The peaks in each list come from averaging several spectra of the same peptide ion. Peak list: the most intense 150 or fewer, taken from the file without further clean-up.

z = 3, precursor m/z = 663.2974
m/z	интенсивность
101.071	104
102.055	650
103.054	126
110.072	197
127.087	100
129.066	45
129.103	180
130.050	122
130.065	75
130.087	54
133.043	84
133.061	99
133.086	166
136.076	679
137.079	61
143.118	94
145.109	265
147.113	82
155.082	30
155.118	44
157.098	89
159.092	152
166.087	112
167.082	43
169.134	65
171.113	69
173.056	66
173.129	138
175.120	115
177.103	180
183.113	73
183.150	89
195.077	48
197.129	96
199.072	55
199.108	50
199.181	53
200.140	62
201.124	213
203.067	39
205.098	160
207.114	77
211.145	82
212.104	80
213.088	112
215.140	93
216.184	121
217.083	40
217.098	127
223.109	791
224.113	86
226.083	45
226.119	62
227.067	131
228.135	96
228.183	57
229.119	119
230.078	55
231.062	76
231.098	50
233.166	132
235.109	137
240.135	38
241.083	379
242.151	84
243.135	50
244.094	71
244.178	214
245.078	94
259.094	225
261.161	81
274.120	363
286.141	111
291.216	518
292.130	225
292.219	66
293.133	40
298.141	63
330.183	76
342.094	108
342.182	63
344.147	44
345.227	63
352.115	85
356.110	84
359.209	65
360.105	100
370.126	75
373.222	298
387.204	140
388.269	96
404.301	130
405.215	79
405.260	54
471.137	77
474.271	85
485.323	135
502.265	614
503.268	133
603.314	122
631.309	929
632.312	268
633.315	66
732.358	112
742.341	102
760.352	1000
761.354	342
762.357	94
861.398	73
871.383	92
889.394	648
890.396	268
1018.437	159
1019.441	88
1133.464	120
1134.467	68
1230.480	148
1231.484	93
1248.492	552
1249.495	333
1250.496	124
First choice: (+144.10)-VEEEEEEDDLGFSLFG, probability 0.99
Mods: an iTRAQ 4-plex tag on the N-terminus; Elemental formula: C84[13C]3H126N17[15N]O35; Monoisotopic mass: 1986.8704 Da; Backbone bonds with an ion: 10 of 15; Stretches of unproven order: L10-L14, F15-G16
Fragment ions:
223.109 → y2
244.178 → b1
373.222 → b2
502.265 → b3
631.309 → b4
760.352 → b5
889.394 → b6
1018.437 → b7
1133.464 → b8
1248.492 → b9
205.098 → y2-H2O
405.215 → y4-H2O
742.341 → b5-H2O
871.383 → b6-H2O
1230.480 → b9-H2O
216.184 → a1
345.227 → a2
474.271 → a3
603.314 → a4
732.358 → a5
861.398 → a6
274.120 → internal GFS-H2O
286.141 → internal DLG
292.130 → internal GFS
342.094 → internal EDD-H2O
344.147 → internal DDL
360.105 → internal EDD
102.055 → E immonium
145.109 → intact tag
224.113 → y2 13C
293.133 → internal GFS 13C
503.268 → b3 13C
632.312 → b4 13C
633.315 → b4 13C2
761.354 → b5 13C
762.357 → b5 13C2
890.396 → b6 13C
1019.441 → b7 13C
1134.467 → b8 13C
1231.484 → b9-H2O 13C
1249.495 → b9 13C
1250.496 → b9 13C2

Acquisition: Sample source (organism): Plasmodium falciparum. The experiment used HCD for fragmentation.